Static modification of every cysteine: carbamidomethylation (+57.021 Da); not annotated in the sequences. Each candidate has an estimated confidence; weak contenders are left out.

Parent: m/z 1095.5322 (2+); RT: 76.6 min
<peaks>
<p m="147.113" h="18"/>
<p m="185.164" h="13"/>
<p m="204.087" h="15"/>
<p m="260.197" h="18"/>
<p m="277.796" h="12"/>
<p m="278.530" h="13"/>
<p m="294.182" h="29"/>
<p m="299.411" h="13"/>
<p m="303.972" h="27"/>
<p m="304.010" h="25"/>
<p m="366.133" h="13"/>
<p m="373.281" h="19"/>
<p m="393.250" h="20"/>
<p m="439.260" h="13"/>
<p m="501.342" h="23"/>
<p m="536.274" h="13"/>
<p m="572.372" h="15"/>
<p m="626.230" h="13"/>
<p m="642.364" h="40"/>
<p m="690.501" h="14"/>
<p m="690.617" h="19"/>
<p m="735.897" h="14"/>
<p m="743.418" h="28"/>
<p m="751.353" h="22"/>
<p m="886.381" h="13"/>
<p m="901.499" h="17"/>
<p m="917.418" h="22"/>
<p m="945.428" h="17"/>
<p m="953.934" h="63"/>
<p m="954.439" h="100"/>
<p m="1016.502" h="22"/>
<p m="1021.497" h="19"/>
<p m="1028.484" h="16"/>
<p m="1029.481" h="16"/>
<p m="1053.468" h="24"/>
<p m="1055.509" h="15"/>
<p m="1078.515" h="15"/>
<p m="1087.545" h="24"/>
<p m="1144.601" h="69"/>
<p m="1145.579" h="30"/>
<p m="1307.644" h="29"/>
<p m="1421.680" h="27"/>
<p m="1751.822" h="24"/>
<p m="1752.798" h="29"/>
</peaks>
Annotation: 147.11 y1 +K, 260.20 y2 +L, 373.28 y3 +L, 501.34 y5 +GA, 572.37 y6 +A, 901.50 y9 +EEA, 1087.55 y11 +AD, 1144.60 y12 +G, 1307.64 y13 +Y, 1421.68 y14 +N, 1751.82 y17 +DNT, 439.26 b4, 917.42 y18-17^2, 536.27 b5-18, 751.35 b7-18, 1028.48 b9-18, 1029.48 b9-18+i
Suggested sequence: EPIVDNTNYGADEEAAGALLK
Estimated probability: 99%
Modifications: none
Elemental formula: C94H148N24O36
Calculated monoisotopic mass: 2189.0488 Da
Matched intensity: 37%
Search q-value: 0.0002
Residues the ladder does not order: E1-V4, D5-T7, A11-D12, E13-A15, G17-A18

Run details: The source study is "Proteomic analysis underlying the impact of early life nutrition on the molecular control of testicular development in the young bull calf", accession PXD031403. The sample was taken from Bos taurus. Conditions of this sample: material: testes parenchyma. The protein sample was treated with trypsin for digestion. For these measurements the instrument was Q Exactive and fragmentation was done by HCD.